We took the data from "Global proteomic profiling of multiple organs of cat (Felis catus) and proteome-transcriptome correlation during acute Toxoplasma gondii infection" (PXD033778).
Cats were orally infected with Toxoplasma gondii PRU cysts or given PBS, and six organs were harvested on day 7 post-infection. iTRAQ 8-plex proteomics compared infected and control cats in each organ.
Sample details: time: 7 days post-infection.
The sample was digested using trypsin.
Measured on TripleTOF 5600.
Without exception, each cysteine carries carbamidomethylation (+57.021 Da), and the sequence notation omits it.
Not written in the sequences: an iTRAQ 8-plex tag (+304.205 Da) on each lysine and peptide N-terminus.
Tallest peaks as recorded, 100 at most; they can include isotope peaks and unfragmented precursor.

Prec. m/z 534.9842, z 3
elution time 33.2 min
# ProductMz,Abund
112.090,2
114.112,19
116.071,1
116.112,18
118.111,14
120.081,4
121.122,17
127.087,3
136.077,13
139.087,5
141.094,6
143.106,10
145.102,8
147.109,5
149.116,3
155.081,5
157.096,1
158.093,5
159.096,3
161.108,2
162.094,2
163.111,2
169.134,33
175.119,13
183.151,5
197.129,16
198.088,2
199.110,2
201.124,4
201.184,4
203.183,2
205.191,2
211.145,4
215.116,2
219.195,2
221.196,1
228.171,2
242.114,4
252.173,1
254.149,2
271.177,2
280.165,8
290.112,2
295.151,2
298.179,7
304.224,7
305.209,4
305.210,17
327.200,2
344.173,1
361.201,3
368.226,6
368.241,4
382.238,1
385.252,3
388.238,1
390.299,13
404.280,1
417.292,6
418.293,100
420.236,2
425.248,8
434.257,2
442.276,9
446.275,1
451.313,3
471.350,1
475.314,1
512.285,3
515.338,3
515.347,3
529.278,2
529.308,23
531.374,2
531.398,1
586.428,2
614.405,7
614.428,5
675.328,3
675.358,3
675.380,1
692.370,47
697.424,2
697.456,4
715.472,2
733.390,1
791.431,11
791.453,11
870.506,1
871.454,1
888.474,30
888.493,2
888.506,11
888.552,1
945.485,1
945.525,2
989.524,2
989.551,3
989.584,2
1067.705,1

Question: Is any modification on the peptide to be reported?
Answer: No, there is none to report.

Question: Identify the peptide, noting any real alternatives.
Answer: IPVTPVYSGPLR 0.99

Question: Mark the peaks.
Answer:
418.293 → b1
692.370 → y6
169.134 → internal PV-CO
529.308 → y5
114.112 → tag reporter
116.112 → tag reporter
305.210 → cleaved tag
121.122 → tag reporter
197.129 → internal PV
118.111 → tag reporter
136.077 → imm Y
175.119 → y1
390.299 → a1
791.431 → y7
442.276 → y4
425.248 → y4-NH3
368.226 → y3-NH3
614.428 → b3
183.151 → internal PL-CO
155.081 → internal GP
158.093 → y1-NH3
242.114 → internal SGP
697.456 → b4-H2O
211.145 → internal PL
201.124 → internal VT
385.252 → y3
512.285 → y5-NH3
515.347 → b2
989.551 → y9
127.087 → internal GP-CO
675.358 → y6-NH3
586.428 → a3
888.493 → y8
271.177 → y2-NH3
715.472 → b4
871.454 → y8-NH3

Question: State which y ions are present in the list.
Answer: y1, y3, y4, y5, y6, y7, y8 and y9.